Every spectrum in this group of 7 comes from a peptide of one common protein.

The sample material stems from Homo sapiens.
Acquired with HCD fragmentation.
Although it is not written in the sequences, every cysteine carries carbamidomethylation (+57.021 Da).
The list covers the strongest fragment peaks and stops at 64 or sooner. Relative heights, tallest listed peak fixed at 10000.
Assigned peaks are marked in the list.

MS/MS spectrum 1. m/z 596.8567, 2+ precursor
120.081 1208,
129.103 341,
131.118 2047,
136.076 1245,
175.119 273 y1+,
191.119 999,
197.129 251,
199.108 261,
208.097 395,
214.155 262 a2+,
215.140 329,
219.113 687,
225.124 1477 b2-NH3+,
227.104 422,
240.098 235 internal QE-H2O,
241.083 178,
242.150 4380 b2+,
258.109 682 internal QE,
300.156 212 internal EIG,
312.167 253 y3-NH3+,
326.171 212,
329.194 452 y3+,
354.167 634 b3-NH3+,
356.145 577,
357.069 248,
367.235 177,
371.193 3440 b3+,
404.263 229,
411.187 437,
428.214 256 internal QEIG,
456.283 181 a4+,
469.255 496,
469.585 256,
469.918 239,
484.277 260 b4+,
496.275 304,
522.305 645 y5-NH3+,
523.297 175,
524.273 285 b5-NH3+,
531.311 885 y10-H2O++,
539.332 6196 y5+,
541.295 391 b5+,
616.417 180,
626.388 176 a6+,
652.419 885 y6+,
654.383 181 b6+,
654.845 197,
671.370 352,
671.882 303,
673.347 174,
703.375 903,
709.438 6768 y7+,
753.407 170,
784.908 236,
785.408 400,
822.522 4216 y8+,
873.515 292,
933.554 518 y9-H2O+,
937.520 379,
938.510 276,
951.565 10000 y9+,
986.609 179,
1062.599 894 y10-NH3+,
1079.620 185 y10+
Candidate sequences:
- LQEIGIPLGPR [0.99]

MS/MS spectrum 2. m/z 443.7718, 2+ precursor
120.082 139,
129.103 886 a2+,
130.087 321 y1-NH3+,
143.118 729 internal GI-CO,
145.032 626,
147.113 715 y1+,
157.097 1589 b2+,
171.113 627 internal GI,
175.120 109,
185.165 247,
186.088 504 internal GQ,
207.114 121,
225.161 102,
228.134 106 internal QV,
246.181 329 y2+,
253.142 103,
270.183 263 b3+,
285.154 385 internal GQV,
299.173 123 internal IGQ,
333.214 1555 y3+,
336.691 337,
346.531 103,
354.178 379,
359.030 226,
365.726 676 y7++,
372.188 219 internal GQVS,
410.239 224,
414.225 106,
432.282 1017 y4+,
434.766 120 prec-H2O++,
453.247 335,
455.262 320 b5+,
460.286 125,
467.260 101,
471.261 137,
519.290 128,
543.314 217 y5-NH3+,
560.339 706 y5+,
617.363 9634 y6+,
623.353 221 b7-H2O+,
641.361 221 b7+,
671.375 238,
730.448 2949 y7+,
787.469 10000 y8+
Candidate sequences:
- VGIGQVSVK [0.99]

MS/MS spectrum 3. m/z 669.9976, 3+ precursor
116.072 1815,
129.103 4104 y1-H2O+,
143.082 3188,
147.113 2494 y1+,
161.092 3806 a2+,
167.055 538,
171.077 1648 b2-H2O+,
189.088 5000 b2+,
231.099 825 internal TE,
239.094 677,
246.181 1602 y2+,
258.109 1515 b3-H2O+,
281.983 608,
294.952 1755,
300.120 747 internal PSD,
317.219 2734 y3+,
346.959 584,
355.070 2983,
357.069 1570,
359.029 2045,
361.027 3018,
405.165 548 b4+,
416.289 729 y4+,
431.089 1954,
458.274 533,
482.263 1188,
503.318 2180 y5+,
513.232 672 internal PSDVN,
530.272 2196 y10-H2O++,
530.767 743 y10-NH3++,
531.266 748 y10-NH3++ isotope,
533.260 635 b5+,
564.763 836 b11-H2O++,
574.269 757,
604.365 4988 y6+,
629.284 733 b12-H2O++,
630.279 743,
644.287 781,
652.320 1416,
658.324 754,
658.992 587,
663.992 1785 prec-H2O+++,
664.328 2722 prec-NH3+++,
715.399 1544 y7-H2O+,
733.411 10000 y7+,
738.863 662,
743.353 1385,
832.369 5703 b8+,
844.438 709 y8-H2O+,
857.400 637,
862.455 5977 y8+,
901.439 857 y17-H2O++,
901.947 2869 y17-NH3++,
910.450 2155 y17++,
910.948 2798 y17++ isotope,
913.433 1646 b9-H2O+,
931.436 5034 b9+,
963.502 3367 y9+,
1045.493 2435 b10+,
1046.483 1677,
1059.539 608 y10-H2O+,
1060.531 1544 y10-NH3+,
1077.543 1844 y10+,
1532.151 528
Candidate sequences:
- STSEKPSDVNTEETSVAVK [0.99]

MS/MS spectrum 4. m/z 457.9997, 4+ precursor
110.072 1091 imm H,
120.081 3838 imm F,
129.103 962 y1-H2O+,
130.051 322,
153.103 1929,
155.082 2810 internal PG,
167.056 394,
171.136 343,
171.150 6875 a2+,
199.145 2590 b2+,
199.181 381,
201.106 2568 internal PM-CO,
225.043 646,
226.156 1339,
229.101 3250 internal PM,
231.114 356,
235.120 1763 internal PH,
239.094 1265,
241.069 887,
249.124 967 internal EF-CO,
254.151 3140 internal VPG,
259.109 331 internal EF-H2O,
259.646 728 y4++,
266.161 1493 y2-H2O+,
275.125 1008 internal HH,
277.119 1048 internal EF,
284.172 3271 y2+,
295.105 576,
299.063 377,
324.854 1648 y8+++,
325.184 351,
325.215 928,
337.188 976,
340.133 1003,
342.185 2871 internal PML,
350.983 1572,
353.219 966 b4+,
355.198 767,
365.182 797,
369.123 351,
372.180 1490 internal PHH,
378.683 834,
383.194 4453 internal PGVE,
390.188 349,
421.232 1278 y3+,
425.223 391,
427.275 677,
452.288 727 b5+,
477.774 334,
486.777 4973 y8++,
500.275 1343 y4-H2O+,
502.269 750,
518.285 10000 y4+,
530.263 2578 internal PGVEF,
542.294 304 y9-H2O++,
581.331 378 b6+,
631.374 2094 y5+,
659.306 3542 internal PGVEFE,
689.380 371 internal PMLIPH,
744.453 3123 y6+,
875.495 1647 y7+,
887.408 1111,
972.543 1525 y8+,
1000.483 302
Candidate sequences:
- VVPGVEFEPMLIPHHK [0.99]

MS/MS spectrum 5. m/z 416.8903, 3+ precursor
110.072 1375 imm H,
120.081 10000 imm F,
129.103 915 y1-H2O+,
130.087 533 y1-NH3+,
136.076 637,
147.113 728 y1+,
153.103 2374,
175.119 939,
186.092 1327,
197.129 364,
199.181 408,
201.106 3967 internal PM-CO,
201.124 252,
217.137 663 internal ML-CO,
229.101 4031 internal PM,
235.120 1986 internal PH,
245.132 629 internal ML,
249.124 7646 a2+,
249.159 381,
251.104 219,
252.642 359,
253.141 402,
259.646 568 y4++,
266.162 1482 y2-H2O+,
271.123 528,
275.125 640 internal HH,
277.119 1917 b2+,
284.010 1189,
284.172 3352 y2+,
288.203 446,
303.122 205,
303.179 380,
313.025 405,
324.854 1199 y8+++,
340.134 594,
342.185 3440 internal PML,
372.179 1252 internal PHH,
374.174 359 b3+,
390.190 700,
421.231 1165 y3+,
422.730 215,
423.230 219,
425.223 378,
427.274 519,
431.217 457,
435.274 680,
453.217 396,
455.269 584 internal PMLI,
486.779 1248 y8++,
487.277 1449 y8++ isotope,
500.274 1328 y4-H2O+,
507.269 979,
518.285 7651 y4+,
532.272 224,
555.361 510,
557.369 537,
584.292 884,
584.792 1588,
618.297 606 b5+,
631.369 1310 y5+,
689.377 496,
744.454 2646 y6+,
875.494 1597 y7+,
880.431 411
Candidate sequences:
- FEPMLIPHHK [0.99]

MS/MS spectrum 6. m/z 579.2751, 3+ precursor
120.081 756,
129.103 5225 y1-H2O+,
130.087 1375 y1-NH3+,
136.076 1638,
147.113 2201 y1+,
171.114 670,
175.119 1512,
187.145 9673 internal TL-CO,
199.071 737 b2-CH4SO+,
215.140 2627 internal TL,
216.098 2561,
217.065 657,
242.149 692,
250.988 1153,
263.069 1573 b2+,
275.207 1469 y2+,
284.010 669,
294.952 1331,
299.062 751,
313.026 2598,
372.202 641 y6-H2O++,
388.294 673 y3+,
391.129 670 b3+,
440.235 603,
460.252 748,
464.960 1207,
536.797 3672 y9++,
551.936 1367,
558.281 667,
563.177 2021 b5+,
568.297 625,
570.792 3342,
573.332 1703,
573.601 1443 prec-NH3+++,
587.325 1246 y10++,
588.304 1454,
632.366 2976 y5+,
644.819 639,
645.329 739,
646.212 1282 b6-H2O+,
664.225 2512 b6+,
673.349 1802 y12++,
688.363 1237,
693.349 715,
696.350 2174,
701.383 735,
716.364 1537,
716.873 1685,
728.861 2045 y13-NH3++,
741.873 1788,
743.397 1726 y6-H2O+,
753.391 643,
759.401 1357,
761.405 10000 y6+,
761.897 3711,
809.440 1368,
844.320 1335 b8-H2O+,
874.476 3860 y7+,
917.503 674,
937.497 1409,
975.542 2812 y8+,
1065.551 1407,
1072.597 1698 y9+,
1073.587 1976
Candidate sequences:
- M(ox)DQGDTPTLEEDLKK [0.99]

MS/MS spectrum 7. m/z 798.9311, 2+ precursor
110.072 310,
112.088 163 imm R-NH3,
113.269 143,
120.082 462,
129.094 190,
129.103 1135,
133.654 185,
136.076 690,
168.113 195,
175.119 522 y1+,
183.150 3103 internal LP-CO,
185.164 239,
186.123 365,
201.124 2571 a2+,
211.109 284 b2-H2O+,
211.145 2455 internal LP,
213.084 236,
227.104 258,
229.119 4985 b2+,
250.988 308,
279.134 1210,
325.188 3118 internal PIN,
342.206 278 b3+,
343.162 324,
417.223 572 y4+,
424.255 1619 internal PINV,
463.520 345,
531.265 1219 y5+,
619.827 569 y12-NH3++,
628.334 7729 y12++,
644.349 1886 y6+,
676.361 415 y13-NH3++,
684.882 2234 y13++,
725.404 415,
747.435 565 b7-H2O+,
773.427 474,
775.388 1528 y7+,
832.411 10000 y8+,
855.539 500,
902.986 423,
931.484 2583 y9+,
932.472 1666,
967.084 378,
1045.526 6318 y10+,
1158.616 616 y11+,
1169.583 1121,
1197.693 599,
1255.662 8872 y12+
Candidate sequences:
- EVLPINVGMLNGGQR [0.99]

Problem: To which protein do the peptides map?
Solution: Triacylglycerol hydrolase DDHD2 (DDHD2, O94830).

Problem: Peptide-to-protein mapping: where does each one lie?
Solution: MDQGDTPTLEEDLKK (382-396), LQEIGIPLGPR (424-434), VGIGQVSVK (483-491), VVPGVEFEPMLIPHHK (551-566), FEPMLIPHHK (557-566), STSEKPSDVNTEETSVAVK (624-642), EVLPINVGMLNGGQR (644-658).

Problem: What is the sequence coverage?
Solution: 85 of 711 residues, which is 12%.